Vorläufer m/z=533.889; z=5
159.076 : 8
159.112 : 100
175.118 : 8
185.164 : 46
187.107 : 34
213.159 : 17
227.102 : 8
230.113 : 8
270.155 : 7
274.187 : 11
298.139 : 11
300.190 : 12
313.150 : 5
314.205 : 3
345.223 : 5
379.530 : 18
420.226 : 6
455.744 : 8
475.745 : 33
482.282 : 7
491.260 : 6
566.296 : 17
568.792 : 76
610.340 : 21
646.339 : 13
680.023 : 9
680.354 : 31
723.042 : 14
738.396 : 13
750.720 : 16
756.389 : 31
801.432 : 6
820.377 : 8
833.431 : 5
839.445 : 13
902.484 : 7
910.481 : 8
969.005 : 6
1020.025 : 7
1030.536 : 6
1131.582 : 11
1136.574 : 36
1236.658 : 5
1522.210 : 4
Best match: SVLVTGATGTLGHHVVPEATQAGHAVR
Probability: 0.99
Lower-ranked matches: nothing close
Modified residues: none
Elemental formula: C115H189N37O36
Share of listed intensity explained: 77%
Bond coverage: 17 of 26
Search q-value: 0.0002
Residues whose order the peaks leave open: S1-V2, T5-A7, G9-L11, G12-H13, H14-V16, P17-E18
Fragment assignments: 159.08 -> internal-TG | 159.11 -> a2 | 175.12 -> y1 | 185.16 -> internal-VL-CO | 187.11 -> b2 | 213.16 -> internal-VL | 227.10 -> internal-PE | 230.11 -> internal-TQ | 270.16 -> y5^2+ | 274.19 -> y2 | 298.14 -> internal-PEA | 300.19 -> b3 | 314.21 -> internal-LVT | 345.22 -> y3 | 379.53 -> y11^3+ | 420.23 -> y8^2+ | 455.74 -> y9^2+ | 482.28 -> y4 | 491.26 -> y14^3+ | 568.79 -> y11^2+ | 610.34 -> y6 | 646.34 -> y19^3+ | 680.02 -> y20^3+ | 738.40 -> y7 | 756.39 -> y23^3+ | 833.43 -> y16^2+ | 839.45 -> y8 | 910.48 -> y9 | 969.01 -> y19^2+ | 1020.03 -> b21-NH3^2+ | 1136.57 -> y11

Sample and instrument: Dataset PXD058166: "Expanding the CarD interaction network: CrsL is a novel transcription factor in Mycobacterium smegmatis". The sample analysed here came from Mycolicibacterium smegmatis. The sample: material: cells; genotype: wild type (untagged); time: stationary phase (24 h); medium: Middlebrook 7H9 with 0.2% glycerol and 0.05% Tween 80; extract: anti-FLAG immunoprecipitation eluate. Enzymatic digestion was performed using trypsin. Acquisition details: instrument Orbitrap Fusion Lumos, fragmentation HCD.